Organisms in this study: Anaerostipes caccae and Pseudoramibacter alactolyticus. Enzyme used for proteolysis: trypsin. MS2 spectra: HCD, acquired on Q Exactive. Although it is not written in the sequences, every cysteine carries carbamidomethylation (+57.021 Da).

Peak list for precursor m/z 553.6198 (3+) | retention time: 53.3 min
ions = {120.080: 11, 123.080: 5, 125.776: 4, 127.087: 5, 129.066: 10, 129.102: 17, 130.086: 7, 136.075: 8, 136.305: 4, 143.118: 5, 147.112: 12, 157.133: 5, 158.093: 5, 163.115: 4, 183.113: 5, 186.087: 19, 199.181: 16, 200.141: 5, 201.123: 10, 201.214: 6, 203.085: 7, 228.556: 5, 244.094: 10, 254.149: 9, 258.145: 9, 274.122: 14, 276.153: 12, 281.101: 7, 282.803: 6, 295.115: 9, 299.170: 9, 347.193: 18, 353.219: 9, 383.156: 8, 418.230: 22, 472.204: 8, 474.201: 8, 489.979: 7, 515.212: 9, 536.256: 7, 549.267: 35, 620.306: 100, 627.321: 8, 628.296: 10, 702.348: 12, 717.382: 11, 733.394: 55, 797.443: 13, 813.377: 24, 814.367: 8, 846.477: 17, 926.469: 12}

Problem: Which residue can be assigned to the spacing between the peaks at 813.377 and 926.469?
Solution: Gap: 113.092 | Match: leucine or isoleucine (L/I) | Residue mass: 113.084

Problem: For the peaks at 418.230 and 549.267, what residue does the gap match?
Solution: The observed gap, 131.037, agrees with the residue mass of methionine (M), 131.040.

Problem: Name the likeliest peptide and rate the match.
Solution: LDQDGVGQLIAMAAEK (secure, 99%)

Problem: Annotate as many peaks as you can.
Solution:
- y1-H2O, 129.102
- y1-NH3, 130.086
- y1, 147.112
- GQ-CO internal, 158.093
- GQ internal, 186.087
- a2, 201.123
- AM internal, 203.085
- DQ internal, 244.094
- y2-H2O, 258.145
- AMA internal, 274.122
- y2, 276.153
- GQL internal, 299.170
- y3, 347.193
- y4, 418.230
- b4, 472.204
- y5, 549.267
- y6, 620.306
- b6, 628.296
- y7, 733.394
- b8, 813.377
- y8, 846.477
- b9, 926.469

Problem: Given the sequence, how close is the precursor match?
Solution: Taking 553.6188 as the calculated m/z, the error equals +1.8 ppm.